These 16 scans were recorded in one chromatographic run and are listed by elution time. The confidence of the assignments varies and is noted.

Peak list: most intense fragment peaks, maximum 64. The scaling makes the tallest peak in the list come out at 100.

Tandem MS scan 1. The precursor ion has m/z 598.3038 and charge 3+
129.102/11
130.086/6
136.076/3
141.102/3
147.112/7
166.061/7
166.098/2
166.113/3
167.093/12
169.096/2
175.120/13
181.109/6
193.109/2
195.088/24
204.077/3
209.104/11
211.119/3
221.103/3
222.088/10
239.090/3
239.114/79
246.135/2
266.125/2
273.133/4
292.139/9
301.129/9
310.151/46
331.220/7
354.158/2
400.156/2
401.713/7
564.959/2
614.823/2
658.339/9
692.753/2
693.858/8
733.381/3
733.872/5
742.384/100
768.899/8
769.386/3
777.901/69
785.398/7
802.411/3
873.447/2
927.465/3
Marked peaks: 175.120 = y1 +R; 331.220 = y2 +R; 166.113 = y2^2; 802.411 = y7; 401.713 = y7^2; 873.447 = y8 +A; 614.823 = y12^2; 658.339 = y13^2 +S; 693.858 = y14^2 +A; 742.384 = y15^2 +P; 777.901 = y16^2 +A; 239.114 = b2 +TH; 310.151 = b3 +A; 927.465 = y9-NH3; 733.381 = y15-H2O^2; 733.872 = y15-NH3^2; 768.899 = y16-H2O^2; 769.386 = y16-NH3^2; 221.103 = b2-H2O; 292.139 = b3-H2O; 211.119 = a2; 141.102 = internal AP-CO; 169.096 = internal AP; 181.109 = internal HA-CO; 209.104 = internal HA
Matches: {"THAPASGNLAAPSSAERR": "good"}
Formula: C73H121N27O26
Theoretical neutral mass: 1791.8976 Da
Explained intensity: 77%
From protein: Translation initiation factor IF-2 (infB, Q9AC25)

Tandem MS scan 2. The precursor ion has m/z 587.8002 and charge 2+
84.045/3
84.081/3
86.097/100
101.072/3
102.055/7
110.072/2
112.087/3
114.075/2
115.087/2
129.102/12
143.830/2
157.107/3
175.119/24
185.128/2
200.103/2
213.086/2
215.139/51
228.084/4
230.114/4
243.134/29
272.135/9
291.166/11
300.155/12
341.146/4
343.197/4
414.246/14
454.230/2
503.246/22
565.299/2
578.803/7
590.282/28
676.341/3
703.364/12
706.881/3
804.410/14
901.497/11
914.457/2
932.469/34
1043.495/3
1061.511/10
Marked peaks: 291.166 = y3 +GSK; 503.246 = y5 +PD; 590.282 = y6 +S; 703.364 = y7 +I; 804.410 = y8 +T; 932.469 = y10 +GA; 1061.511 = y11 +E; 243.134 = b2 +IE; 300.155 = b3 +G; 129.102 = y1-H2O; 914.457 = y10-H2O; 1043.495 = y11-H2O; 454.230 = b5-H2O; 215.139 = a2; 213.086 = internal PD; 230.114 = internal GAT; 343.197 = internal GATI; 84.045 = imm(E-H2O); 84.081 = imm(K-NH3); 86.097 = imm(L/I); 102.055 = imm(E)
Matches: {"IEGATISPDGSK": "firm"}
Formula: C49H83N13O20
Theoretical neutral mass: 1173.5877 Da
Explained intensity: 78%
From protein: Acylamino-acid-releasing enzyme (CCNA_01100, A0A0H3C6H0)

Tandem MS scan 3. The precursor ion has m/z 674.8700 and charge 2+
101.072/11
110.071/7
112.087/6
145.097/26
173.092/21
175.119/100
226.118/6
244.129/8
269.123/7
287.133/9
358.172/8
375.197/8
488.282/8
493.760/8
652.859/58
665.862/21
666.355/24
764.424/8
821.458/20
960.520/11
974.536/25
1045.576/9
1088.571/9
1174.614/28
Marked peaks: 175.119 = y1 +R; 375.197 = y3 +AE; 488.282 = y4 +L; 764.424 = y6 +YI; 821.458 = y7 +G; 173.092 = b2 +TA; 244.129 = b3 +A; 974.536 = b9; 1045.576 = b10 +A; 1174.614 = b11 +E; 287.133 = y2-NH3; 358.172 = y3-NH3; 960.520 = y8-NH3; 1088.571 = y9-NH3; 226.118 = b3-H2O; 145.097 = a2; 665.862 = p-H2O^2; 666.355 = p-NH3^2; 101.072 = imm(Q); 112.087 = imm(R-NH3)
Matches: {"TAAQRGYILAER": "firm"}
Formula: C58H97N19O18
Theoretical neutral mass: 1347.7259 Da
Explained intensity: 82%
From protein: Soluble lytic murein transglycosylase SdpA (sdpA, A0A0H3C7P1)

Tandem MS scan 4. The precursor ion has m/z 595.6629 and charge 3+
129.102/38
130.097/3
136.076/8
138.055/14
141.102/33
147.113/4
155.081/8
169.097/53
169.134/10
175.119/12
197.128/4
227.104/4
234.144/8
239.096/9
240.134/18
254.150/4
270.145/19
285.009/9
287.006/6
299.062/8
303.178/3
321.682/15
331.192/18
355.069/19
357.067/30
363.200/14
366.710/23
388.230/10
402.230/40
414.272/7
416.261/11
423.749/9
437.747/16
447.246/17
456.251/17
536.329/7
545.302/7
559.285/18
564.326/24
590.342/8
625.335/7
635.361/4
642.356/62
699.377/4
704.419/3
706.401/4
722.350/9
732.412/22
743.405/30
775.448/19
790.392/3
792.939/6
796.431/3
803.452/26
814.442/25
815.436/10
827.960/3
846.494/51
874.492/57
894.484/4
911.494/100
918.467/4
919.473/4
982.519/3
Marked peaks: 175.119 = y1 +R; 303.178 = y2 +Q; 416.261 = y3 +I; 545.302 = y4 +E; 642.356 = y5 +P; 321.682 = y5^2; 743.405 = y6 +T; 814.442 = y7 +A; 911.494 = y8 +P; 456.251 = y8^2; 155.081 = b2 +GP; 564.326 = b6; 331.192 = b7^2 +P; 732.412 = b8 +A; 366.710 = b8^2; 803.452 = b9 +A; 402.230 = b9^2; 874.492 = b10 +A; 437.747 = b10^2; 625.335 = y5-NH3; 363.200 = y6-H2O^2; 796.431 = y7-H2O; 447.246 = b5-H2O; 536.329 = a6; 704.419 = a8; 846.494 = a10; 141.102 = internal PA-CO; 169.097 = internal PA; 169.134 = internal VP-CO; 197.128 = internal VP; 227.104 = internal PE; 240.134 = internal PAA; 254.150 = internal PGV; 270.145 = internal PAT
Matches: {"GPRPGVPAAAPATPEIQR": "firm"}
Formula: C78H129N25O23
Theoretical neutral mass: 1783.9693 Da
Explained intensity: 73%
From protein: Translation initiation factor IF-2 (infB, Q9AC25)

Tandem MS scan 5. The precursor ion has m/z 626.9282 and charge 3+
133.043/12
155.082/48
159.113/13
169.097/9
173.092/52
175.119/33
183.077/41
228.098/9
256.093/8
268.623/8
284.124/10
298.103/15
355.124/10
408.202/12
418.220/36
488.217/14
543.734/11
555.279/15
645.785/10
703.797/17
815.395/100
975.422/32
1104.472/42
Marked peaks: 175.119 = y1 +R; 418.220 = y3 +GW; 555.279 = y4 +H; 815.395 = y6 +PY; 408.202 = y6^2; 975.422 = y7 +C(cam); 488.217 = y7^2; 1104.472 = y8 +E; 645.785 = y10^2 +SV; 543.734 = y8-H2O^2; 183.077 = b2-H2O; 298.103 = b3-H2O; 355.124 = b4-H2O; 173.092 = a2; 133.043 = imm(C(cam))
Matches: {"EADGTDSVEC(cam)PYHGWR": "good"}
Formula: C79H111N23O29S
Theoretical neutral mass: 1877.7639 Da
Explained intensity: 78%
From protein: Ring hydroxylating diooxygenase (CCNA_00774, A0A0H3C7S2)

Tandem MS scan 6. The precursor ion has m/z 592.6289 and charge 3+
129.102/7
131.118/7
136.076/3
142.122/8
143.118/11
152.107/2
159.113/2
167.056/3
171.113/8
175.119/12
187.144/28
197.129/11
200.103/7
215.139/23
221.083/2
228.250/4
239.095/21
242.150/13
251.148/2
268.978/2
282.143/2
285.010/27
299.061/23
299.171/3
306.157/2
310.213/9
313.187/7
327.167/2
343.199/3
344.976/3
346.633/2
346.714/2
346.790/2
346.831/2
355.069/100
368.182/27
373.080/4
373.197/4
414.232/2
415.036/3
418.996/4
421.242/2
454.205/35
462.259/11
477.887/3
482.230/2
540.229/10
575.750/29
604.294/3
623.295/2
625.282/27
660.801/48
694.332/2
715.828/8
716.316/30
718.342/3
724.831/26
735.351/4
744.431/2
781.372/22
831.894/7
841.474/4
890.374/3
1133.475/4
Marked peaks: 175.119 = y1 +R; 306.157 = y2 +M; 462.259 = y3 +R; 735.351 = y6 +SAD; 368.182 = y6^2; 454.205 = y8^2 +GD; 540.229 = y10^2 +GD; 575.750 = y11^2 +A; 625.282 = y12^2 +V; 660.801 = y13^2 +A; 724.831 = y14^2 +Q; 781.372 = y15^2 +I; 831.894 = y16^2 +T; 215.139 = b2 +LT; 890.374 = y8-NH3; 715.828 = y14-H2O^2; 716.316 = y14-NH3^2; 197.129 = b2-H2O; 310.213 = b3-H2O; 187.144 = a2; 143.118 = internal AV-CO; 171.113 = internal AV; 200.103 = internal QA; 242.150 = internal IQ; 299.171 = internal QAV; 313.187 = internal IQA; 343.199 = internal TIQ; 414.232 = internal TIQA
Matches: {"LTIQAVAGDGDSADRMR": "firm"}
Formula: C71H122N24O27S
Theoretical neutral mass: 1774.8632 Da
Explained intensity: 61%
From protein: Translation initiation factor IF-2 (infB, Q9AC25)

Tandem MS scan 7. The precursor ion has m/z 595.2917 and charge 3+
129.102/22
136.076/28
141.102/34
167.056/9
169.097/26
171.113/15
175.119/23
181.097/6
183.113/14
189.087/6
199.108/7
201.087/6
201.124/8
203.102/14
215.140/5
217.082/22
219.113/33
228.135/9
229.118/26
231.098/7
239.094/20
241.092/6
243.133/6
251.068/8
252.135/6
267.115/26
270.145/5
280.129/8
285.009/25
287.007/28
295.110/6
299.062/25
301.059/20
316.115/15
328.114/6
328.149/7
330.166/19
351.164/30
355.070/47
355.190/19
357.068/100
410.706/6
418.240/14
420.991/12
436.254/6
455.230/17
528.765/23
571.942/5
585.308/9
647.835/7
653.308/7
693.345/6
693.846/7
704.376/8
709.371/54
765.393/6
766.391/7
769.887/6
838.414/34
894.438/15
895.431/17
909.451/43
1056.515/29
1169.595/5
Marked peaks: 175.119 = y1 +R; 418.240 = y4 +AAT; 709.371 = y7 +GPH; 355.190 = y7^2; 838.414 = y8 +E; 909.451 = y9 +A; 455.230 = y9^2; 1056.515 = y10 +F; 528.765 = y10^2; 1169.595 = y11 +L; 585.308 = y11^2; 693.345 = y13^2 +SE; 169.097 = b2 +AP; 270.145 = b3 +T; 410.706 = y8-H2O^2; 252.135 = b3-H2O; 141.102 = a2; 328.149 = internal PTE; 330.166 = internal SEL; 693.846 = y13^2+i
Matches: {"APTESELFAEGPHAATR": "firm"}
Formula: C77H118N22O27
Theoretical neutral mass: 1782.8537 Da
Explained intensity: 35%
From protein: TonB-dependent receptor (CCNA_00214, A0A0H3C421)

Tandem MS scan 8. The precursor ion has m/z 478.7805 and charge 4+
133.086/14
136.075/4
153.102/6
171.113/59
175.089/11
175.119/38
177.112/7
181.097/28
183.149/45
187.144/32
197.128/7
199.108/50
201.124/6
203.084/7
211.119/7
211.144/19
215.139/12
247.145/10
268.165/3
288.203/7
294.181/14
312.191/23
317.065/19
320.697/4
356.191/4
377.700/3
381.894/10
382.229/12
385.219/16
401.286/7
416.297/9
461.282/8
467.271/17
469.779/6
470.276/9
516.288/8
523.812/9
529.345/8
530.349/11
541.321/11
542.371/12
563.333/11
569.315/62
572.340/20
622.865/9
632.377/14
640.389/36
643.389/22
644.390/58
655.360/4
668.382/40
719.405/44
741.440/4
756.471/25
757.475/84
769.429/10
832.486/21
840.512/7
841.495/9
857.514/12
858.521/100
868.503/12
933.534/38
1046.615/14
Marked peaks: 175.119 = y1 +R; 416.297 = y3 +LK; 632.377 = y5 +SE; 719.405 = y6 +S; 832.486 = y7 +L; 933.534 = y8 +T; 467.271 = y8^2; 1046.615 = y9 +L; 523.812 = y9^2; 572.340 = y10^2 +P; 381.894 = y10^3; 622.865 = y11^2 +T; 569.315 = b6; 668.382 = b7 +V; 769.429 = b8 +T; 385.219 = b8^2; 563.333 = y10-H2O^2; 211.119 = b2-NH3; 541.321 = a6; 640.389 = a7; 741.440 = a8; 382.229 = y10^3+i
Matches: {"ARLNGGVTPLTLSSELKR": "firm"}
Formula: C82H146N26O26
Theoretical neutral mass: 1911.0902 Da
Explained intensity: 36%
From protein: Soluble lytic murein transglycosylase SdpA (sdpA, A0A0H3C7P1)
Probable co-eluting peptide: PTINQLIR, 2+, precursor 477.79. Ions: 199.108 = b2; 288.203 = y2; 312.191 = b3; 401.286 = y3; 529.345 = y4; 643.389 = y5; 756.471 = y6; 857.514 = y7

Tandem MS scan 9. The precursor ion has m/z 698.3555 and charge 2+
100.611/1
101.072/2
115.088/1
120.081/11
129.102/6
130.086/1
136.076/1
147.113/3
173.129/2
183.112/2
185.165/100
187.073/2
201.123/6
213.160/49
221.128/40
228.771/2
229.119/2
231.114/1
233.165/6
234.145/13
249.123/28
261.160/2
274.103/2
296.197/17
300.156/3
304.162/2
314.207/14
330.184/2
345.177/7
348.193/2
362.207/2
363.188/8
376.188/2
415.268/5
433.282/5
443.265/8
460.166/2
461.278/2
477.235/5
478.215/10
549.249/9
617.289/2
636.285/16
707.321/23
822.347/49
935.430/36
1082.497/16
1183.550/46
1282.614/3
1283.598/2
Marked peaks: 147.113 = y1 +K; 234.145 = y2 +S; 363.188 = y3 +E; 478.215 = y4 +D; 549.249 = y5 +A; 636.285 = y6 +S; 707.321 = y7 +A; 822.347 = y8 +D; 935.430 = y9 +I; 1082.497 = y10 +F; 1183.550 = y11 +T; 1282.614 = y12 +V; 213.160 = b2 +IV; 314.207 = b3 +T; 461.278 = b4 +F; 129.102 = y1-H2O; 130.086 = y1-NH3; 345.177 = y3-H2O; 296.197 = b3-H2O; 443.265 = b4-H2O; 185.165 = a2; 433.282 = a4; 173.129 = internal VT-CO; 183.112 = internal VT-H2O; 187.073 = internal DA; 201.123 = internal VT; 221.128 = internal TF-CO; 229.119 = internal ID; 231.114 = internal TF-H2O; 233.165 = internal FI-CO; 249.123 = internal TF; 261.160 = internal FI; 274.103 = internal DAS; 300.156 = internal IDA; 330.184 = internal VTF-H2O; 348.193 = internal VTF; 362.207 = internal TFI; 376.188 = internal FID; 477.235 = internal TFID; 120.081 = imm(F)
Matches: {"IVTFIDASADESK": "firm"}
Formula: C61H98N14O23
Theoretical neutral mass: 1394.6929 Da
Explained intensity: 96%
From protein: Acylamino-acid-releasing enzyme (CCNA_03355, A0A0H3CC42)

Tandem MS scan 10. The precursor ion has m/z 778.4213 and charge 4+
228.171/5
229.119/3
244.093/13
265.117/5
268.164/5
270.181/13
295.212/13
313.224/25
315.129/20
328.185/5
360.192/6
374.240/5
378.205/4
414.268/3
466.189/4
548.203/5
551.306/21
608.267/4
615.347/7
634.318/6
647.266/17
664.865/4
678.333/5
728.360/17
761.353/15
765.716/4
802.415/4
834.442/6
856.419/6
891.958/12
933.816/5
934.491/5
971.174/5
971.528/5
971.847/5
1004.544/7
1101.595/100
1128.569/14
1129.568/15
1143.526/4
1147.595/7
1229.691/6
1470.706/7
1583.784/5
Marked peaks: 374.240 = y4; 634.318 = y6 +ME; 834.442 = y8 +TV; 1004.544 = y10 +GL; 1101.595 = y11 +P; 551.306 = y11^2; 1229.691 = y12 +K; 615.347 = y12^2; 971.174 = y27^3; 313.224 = b3 +AKI; 414.268 = b4 +T; 728.360 = b13^2; 891.958 = b16^2 +VID; 228.171 = y2-H2O; 295.212 = b3-H2O; 229.119 = internal ID; 244.093 = internal DGA; 265.117 = internal TY; 268.164 = internal PGL; 328.185 = internal VID; 360.192 = internal ITY-H2O; 378.205 = internal ITY
Matches: {"AKITYIQHDGAEQVIDVKPGLTVMEGAVK": "good"}
Formula: C138H228N36O43S
Theoretical neutral mass: 3109.6482 Da
Explained intensity: 62%
From protein: 2Fe-2S ferredoxin (fdxB, P37098)

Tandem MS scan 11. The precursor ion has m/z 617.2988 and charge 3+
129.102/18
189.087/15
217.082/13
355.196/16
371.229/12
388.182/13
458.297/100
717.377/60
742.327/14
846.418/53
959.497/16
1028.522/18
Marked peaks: 458.297 = y4; 717.377 = y7 +GSD; 846.418 = y8 +E; 959.497 = y9 +I; 217.082 = b2 +SE; 129.102 = y1-H2O; 742.327 = b8-H2O; 189.087 = a2; 388.182 = internal SSNV
Matches: {"SESSNVVGMIEGSDPTLK": "good"}
Formula: C76H128N20O31S
Theoretical neutral mass: 1848.8775 Da
Explained intensity: 87%
From protein: Aminopeptidase (CCNA_02933, A0A0H3CBT6)

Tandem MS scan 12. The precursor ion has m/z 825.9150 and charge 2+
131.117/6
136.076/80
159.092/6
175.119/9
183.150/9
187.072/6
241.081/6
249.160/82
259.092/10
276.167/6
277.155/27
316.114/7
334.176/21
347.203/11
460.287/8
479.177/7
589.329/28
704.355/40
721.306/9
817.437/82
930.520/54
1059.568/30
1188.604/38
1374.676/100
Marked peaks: 175.119 = y1 +R; 276.167 = y2 +T; 347.203 = y3 +A; 460.287 = y4 +L; 589.329 = y5 +E; 704.355 = y6 +D; 817.437 = y7 +I; 930.520 = y8 +I; 1059.568 = y9 +E; 1188.604 = y10 +E; 1374.676 = y12 +GE; 277.155 = b2 +LY; 334.176 = b3 +G; 721.306 = b6 +EEE; 249.160 = a2; 187.072 = internal GE; 241.081 = internal EE-H2O; 259.092 = internal EE; 316.114 = internal GEE; 479.177 = internal YGEE; 136.076 = imm(Y)
Matches: {"LYGEEEIIDELATR": "firm"}
Formula: C72H115N17O27
Theoretical neutral mass: 1649.8148 Da
Explained intensity: 97%
From protein: Glutamate synthase [NADPH] large chain (gltB, A0A0H3CDU5)

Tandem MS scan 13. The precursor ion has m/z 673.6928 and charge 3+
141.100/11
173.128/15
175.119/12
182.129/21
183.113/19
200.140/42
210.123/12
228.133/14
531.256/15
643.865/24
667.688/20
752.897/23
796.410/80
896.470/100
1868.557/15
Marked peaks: 175.119 = y1 +R; 643.865 = y12^2; 752.897 = y14^2 +SM; 796.410 = y15^2 +S; 896.470 = y17^2 +SL; 228.133 = b2 +QV; 210.123 = b2-H2O; 200.140 = a2; 667.688 = p-H2O^3
Matches: {"QVSLSSMGQSILDLASARR": "good"}
Formula: C83H147N27O29S
Theoretical neutral mass: 2018.0579 Da
Explained intensity: 77%
From protein: Protein-glutamate methylesterase/protein-glutamine glutaminase 1 (cheB1, O87717)

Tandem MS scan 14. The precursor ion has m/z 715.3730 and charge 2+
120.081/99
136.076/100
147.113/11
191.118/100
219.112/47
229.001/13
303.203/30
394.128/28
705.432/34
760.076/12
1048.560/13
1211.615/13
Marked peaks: 147.113 = y1 +K; 303.203 = y3 +GV; 705.432 = y7; 1048.560 = y10 +DDL; 1211.615 = y11 +Y; 219.112 = b2 +AF; 191.118 = a2; 120.081 = imm(F); 136.076 = imm(Y)
Matches: {"AFYDDLFAAIGVK": "good"}
Formula: C69H100N14O19
Theoretical neutral mass: 1428.7289 Da
Explained intensity: 90%
From protein: Glyoxalase family protein (CCNA_01038, A0A0H3C765)

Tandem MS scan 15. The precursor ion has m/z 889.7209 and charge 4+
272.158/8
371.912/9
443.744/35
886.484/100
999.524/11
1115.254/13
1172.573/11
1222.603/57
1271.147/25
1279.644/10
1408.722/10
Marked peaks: 886.484 = y9; 443.744 = y9^2; 999.524 = y19^2; 272.158 = b3 +TIG; 1222.603 = b23^2
Matches: {"TIGVLGVTFKPNTDDMRDAPSLDILPALQAMGAK": "tentative"}

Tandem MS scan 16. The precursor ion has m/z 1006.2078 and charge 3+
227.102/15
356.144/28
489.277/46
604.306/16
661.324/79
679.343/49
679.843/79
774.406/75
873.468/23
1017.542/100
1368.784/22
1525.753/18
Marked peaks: 489.277 = y4; 604.306 = y5 +D; 661.324 = y6 +G; 774.406 = y7 +I; 873.468 = y8 +V; 1017.542 = y10 +GS; 1368.784 = b12; 227.102 = internal EP; 356.144 = internal PEE
Matches: {"LLEPIM(ox)KVEVVTPEEYLGSVIGDLNSR": "good"}
Formula: C134H222N32O44S
Theoretical neutral mass: 3015.5838 Da
Explained intensity: 74%
From protein: Elongation factor G (fusA, B8H414)

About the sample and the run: Material from Caulobacter vibrioides was analysed. Sample details: strain: NA1000 derivative; material: cells; extract: anti-FLAG co-immunoprecipitation after formaldehyde crosslinking. Digestion: trypsin. Spectra from Q Exactive Plus, fragmentation method HCD.